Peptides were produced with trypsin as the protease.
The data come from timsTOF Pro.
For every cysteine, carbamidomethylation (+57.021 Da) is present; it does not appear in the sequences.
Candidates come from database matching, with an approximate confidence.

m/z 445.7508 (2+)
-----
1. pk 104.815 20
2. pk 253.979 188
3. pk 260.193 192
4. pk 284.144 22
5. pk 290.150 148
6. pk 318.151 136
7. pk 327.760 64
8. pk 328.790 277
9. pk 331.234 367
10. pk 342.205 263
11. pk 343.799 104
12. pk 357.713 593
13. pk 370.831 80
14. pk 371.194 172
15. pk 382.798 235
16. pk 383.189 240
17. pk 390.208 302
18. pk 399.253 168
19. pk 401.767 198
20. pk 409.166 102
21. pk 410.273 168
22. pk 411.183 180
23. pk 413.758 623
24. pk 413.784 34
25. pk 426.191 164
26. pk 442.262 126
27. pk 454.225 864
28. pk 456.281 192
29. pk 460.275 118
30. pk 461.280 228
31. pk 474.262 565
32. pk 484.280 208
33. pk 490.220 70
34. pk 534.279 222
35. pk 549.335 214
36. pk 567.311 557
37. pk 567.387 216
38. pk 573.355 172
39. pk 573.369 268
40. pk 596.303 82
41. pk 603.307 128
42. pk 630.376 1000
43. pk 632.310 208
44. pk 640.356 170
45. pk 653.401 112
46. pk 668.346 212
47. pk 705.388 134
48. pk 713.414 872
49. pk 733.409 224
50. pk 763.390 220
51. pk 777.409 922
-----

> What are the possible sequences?
LM(+15.99)GLEALK
Posterior probability: 99%

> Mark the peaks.
m/z 630.376: y6
m/z 777.409: y7
m/z 713.414: y7-CH4SO
m/z 567.311: b6-CH4SO
m/z 331.234: y3
m/z 260.193: y2
m/z 573.355: y5
m/z 290.150: a3
m/z 318.151: b3
m/z 442.262: y4-H2O
m/z 460.275: y4

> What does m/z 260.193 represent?
At m/z 260.193: y2, corresponding to the last 2 residues (LK), charge 1+.

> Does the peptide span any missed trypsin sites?
No site was missed.

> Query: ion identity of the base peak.
m/z 630.376 is due to y6, that is, the last 6 residues (GLEALK), charge 1+.

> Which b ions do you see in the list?
b3.